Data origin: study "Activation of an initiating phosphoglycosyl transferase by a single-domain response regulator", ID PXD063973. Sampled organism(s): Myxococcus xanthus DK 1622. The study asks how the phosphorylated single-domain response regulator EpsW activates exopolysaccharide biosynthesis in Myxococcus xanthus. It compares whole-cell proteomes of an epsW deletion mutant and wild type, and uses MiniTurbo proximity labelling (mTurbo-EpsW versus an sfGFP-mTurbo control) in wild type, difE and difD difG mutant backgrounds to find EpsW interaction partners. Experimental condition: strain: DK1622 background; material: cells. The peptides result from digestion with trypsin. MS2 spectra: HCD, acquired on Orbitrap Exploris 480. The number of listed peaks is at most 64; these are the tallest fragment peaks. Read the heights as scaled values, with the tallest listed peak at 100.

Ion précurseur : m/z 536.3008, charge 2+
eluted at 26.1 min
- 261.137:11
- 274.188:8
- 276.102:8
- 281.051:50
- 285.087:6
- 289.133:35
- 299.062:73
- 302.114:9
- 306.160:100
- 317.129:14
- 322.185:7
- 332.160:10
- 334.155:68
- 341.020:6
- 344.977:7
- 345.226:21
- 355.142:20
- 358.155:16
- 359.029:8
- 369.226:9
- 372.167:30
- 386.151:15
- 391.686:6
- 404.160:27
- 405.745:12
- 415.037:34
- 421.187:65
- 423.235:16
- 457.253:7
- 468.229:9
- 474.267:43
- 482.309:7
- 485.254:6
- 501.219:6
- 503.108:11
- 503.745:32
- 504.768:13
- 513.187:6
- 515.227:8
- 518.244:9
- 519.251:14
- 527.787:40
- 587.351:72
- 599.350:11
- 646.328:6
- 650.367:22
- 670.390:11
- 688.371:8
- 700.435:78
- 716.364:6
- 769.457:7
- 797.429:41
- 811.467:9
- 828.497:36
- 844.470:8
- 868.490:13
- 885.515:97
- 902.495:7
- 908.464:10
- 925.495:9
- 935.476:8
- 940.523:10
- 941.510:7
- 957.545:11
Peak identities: y2 +VR (274.188); y3 +A (345.226); y4 +E (474.267); y5 +I (587.351); y6 +L (700.435); y7 +Q (828.497); y8 +G (885.515); b3 +WGQ (372.167); b4 +L (485.254); y7-NH3 (811.467); y7-H2O^2 (405.745); y8-NH3 (868.490); b3-NH3 (355.142); b4-NH3 (468.229); a4 (457.253); prec-NH3^2 (527.787)
Best match: WGQLIEAVR
ID confidence: 0.99
Elemental formula: C49H78N14O13
Cleavages seen: 7 of 8
Protein: O-methyltransferase family protein (MXAN_2296, Q1DA06)
Position in protein: 115-123
Precursor neutral mass: 1070.587 Da
Order not shown by the fragments: V8-R9